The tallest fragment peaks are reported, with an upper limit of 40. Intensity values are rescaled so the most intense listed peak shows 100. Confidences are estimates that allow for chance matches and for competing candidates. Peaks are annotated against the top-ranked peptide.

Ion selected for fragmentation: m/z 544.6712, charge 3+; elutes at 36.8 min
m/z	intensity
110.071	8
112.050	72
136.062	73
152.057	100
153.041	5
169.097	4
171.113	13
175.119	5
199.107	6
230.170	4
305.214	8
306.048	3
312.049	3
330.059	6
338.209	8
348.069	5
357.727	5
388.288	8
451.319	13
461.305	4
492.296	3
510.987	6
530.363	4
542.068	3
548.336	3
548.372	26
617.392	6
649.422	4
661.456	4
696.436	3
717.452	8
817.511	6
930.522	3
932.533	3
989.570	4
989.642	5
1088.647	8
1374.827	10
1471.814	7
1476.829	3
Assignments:
m/z 451.319: y1
m/z 548.372: y2
m/z 649.422: y3
m/z 817.511: y5
m/z 717.452: y8^2
m/z 510.987: y9^3
m/z 199.107: b2
m/z 492.296: b7^2
m/z 530.363: y2-H2O
m/z 171.113: a2
m/z 305.214: tag ion
Candidate peptides:
1. TPPK(tmtpro)SPATPK(tmtpro) (confidence 99%)
Formula: C62[13C]14H128N14[15N]4O20 | Source protein: Microtubule-associated protein 2 (Map2, P15146) | Position in protein: 1652-1661 | Species: Rattus norvegicus | Order not shown by the fragments: P3-S5, P6-A7

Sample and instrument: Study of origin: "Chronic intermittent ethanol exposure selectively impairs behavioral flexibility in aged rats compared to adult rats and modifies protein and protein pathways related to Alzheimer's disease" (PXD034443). This sample is of Rattus norvegicus origin. Recorded for this sample: material: hippocampus; time: young adult (8 weeks old at start); extract: phosphopeptide enrichment; tmt mix: ethanol gavage and water gavage rats; fraction: 10. Proteins were digested with trypsin. The instrument was Q Exactive HF.